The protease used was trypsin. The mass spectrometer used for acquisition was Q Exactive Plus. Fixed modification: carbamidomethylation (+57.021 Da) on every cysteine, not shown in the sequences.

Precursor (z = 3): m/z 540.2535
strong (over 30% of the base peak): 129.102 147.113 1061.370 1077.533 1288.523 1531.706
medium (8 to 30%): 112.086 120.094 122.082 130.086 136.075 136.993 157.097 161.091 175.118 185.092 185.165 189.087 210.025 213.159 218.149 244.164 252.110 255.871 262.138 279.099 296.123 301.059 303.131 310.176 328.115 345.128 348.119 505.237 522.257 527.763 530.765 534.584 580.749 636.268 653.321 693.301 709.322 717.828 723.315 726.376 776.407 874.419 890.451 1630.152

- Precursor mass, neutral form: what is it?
  The expression (m/z − 1.00728) × 3 evaluates to 1617.739 Da.

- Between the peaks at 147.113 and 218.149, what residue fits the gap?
  Between the peaks lies a gap of 71.036, matching alanine (A), for which the residue mass is 71.037.

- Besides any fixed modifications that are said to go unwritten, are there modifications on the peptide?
  No, none.

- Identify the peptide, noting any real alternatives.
  * SPENHNVDHEEIAK	firm

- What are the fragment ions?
  y1-H2O (129.102); y1-NH3 (130.086); y1 (147.113); a2 (157.097); b2 (185.092); y2 (218.149); b3-H2O (296.123); y9^2 (527.763); parent-NH3^3 (534.584); y11^2 (653.321); y12-NH3^2 (709.322); y12^2 (717.828); y6 (726.376); b11 (1288.523); y13 (1531.706)